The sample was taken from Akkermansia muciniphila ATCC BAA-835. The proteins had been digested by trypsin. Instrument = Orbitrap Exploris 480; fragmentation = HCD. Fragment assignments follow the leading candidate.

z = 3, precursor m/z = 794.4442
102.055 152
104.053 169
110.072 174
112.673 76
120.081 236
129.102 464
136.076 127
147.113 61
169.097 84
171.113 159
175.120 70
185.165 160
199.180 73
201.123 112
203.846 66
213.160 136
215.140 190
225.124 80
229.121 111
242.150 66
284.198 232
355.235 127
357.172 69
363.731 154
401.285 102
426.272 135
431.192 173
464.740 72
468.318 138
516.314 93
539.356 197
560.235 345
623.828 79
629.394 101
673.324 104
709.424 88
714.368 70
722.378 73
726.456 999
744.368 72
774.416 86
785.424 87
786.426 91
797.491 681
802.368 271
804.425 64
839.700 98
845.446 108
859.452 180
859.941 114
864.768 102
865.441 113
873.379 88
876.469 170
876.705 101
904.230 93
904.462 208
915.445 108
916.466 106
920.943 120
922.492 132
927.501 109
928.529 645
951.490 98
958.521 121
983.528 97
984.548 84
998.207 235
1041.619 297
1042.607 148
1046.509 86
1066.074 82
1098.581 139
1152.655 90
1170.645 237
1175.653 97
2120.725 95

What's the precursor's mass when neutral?
Multiplying (m/z − 1.00728) by 3 gives a neutral mass of 2380.311 Da.

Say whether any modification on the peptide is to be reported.
No modification to report.

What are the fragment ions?
  175.120 y(1)
  401.285 y(3)
  516.314 y(4)
  629.394 y(5)
  726.456 y(6)
  363.731 y(6) 2+
  797.491 y(7)
  928.529 y(8)
  1041.619 y(9)
  1170.645 y(10)
  171.113 b(2)
  284.198 b(3)
  468.318 b(5)
  539.356 b(6)
  1098.581 b(11)
  709.424 y(6)-NH3
  1152.655 y(10)-H2O
  169.097 internal AP
  201.123 internal LD-CO
  229.121 internal LD
  431.192 internal PGFE
  560.235 internal PGFEE
  673.324 internal PGFEEI
  102.055 Imm-E
  104.053 Imm-M
  120.081 Imm-F

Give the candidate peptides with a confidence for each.
  VAILAAPGFEEIELMAPLDILR: 98%

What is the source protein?
DJ-1 family protein (Amuc_0946, B2UQP3), residues 4 to 25.

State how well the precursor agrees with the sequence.
With a calculated m/z of 794.4431, the error comes to +1.3 ppm.